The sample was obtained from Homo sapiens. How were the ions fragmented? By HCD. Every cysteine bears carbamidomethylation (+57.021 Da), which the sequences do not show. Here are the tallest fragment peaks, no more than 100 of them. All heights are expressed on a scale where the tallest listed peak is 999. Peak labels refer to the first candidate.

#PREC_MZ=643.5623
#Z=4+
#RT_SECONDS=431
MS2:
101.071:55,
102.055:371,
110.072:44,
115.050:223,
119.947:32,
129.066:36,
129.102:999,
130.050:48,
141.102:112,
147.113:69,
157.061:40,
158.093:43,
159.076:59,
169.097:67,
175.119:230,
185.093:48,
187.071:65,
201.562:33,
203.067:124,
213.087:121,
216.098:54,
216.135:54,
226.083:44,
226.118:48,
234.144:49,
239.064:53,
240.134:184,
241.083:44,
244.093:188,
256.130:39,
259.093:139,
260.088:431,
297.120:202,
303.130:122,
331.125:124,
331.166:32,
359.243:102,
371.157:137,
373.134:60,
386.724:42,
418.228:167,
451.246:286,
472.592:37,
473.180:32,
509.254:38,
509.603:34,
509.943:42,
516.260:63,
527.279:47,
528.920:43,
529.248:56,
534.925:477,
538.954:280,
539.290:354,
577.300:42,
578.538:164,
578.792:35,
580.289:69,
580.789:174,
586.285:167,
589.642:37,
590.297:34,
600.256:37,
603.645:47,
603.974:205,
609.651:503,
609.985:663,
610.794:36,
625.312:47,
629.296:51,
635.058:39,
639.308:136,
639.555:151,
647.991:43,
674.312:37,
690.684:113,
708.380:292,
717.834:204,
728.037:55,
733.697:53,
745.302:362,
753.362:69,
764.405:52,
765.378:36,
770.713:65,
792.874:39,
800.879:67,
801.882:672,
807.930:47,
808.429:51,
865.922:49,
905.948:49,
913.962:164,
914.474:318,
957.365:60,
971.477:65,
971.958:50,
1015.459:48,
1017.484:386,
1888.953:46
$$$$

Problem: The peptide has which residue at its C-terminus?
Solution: Arginine, symbol R.

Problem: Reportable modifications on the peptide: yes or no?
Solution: None to report.

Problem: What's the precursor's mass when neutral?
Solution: Neutral mass = 4 × (m/z − 1.00728) = 2570.220 Da.

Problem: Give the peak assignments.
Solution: 101.071 immonium Q, 102.055 immonium E, 115.050 b2, 158.093 y1-NH3, 175.119 y1, 216.098 a3, 226.083 b3-H2O, 244.093 b3, 359.243 y3, 373.134 b4, 386.724 y6²⁺, 451.246 y7²⁺, 472.592 y11³⁺, 538.954 y13³⁺, 539.290 y13³⁺+i, 577.300 y14³⁺, 580.289 y9²⁺, 609.651 y15³⁺, 609.985 y15³⁺+i, 639.308 precursor-NH3⁴⁺, 639.555 precursor-NH3⁴⁺+i, 647.991 y16³⁺, 690.684 y17³⁺, 708.380 y11²⁺, 733.697 y18³⁺, 745.302 b7, 807.930 y13²⁺, 808.429 y13²⁺+i, 913.962 y15²⁺, 957.365 b9, 971.477 y16²⁺

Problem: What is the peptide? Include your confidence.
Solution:
- GGEEEKDPDAQKKEEERQEALR | very strong

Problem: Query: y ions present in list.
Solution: y1, y3, y6, y7, y9, y11, y13, y14, y15, y16, y17 and y18.

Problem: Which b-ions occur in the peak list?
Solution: b2, b3, b4, b7 and b9.

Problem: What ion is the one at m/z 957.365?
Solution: m/z 957.365 is assigned as b9, that is, the first 9 residues (GGEEEKDPD), charge 1+.

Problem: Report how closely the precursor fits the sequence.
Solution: The calculated m/z equals 643.5625; accordingly, the error equals -0.3 ppm.